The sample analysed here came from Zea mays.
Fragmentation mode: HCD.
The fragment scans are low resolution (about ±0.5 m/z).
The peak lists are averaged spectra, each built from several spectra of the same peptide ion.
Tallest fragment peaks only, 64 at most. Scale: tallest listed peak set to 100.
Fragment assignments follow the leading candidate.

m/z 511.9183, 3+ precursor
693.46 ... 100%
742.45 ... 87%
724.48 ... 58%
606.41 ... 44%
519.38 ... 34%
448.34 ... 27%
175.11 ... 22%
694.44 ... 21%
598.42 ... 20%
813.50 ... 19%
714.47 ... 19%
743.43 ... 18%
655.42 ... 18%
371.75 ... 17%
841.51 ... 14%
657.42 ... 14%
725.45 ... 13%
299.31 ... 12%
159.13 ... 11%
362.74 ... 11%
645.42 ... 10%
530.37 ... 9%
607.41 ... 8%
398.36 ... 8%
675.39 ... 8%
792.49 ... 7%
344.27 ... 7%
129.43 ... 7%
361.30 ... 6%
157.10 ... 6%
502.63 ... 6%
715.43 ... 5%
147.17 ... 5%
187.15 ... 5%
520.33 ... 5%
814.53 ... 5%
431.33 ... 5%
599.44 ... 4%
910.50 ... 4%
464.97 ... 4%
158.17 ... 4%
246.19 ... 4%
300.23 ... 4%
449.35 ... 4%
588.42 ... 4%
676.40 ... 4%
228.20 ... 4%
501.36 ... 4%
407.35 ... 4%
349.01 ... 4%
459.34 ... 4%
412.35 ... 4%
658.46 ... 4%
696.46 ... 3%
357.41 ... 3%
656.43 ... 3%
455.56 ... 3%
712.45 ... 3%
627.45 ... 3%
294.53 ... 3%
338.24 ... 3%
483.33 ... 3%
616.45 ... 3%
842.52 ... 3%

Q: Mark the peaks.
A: 159.13: W immonium; 175.11: y1; 299.31: b3; 344.27: y2-NH3; 361.30: y2; 362.74: b8-H2O²⁺; 371.75: b8²⁺; 448.34: y3; 449.35: y3 iso1; 483.33: b5; 501.36: y4-H2O; 519.38: y4; 520.33: y4 iso1; 588.42: y5-H2O; 598.42: b6; 599.44: b6 iso1; 606.41: y5; 607.41: y5 iso1; 655.42: b7; 656.43: b7 iso1; 675.39: y6-H2O; 693.46: y6; 694.44: y6 iso1; 696.46: y13²⁺; 724.48: b8-H2O; 725.45: b8-H2O iso1; 742.45: b8; 743.43: b8 iso1; 792.49: y7; 841.51: b9; 842.52: b9 iso1; 910.50: b10-H2O

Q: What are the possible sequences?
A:
  AARPSDGSVSSASWR (confidence 99%)